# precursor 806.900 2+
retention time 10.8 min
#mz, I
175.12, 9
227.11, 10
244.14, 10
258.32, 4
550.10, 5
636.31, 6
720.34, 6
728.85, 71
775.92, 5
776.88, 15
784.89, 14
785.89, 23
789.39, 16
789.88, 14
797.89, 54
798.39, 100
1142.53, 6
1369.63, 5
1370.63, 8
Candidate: SRPSEYTRPNSYR
Match confidence: 0.90
PTMs: none
Molecular formula: C68H105N23O23
Cleavages seen: 4 of 12
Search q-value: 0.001
Source protein: Lipoprotein (C3Y92_00940, A0A4P6HXA6)
Residues: 52-64
Observed mass: 1611.785 Da
Matched peaks: 175.12 [y1]; 636.31 [y5]; 1369.63 [y11]; 244.14 [b2]; 720.34 [b6]; 227.11 [b2-NH3]; 797.89 [p-H2O++]; 798.39 [p-NH3++]; 1370.63 [y11 iso1]

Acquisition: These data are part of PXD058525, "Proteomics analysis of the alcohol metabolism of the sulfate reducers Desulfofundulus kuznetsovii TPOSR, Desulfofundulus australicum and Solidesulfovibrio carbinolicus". Peptides were generated by digestion with trypsin. Spectra from Orbitrap Exploris 480, fragmentation method HCD.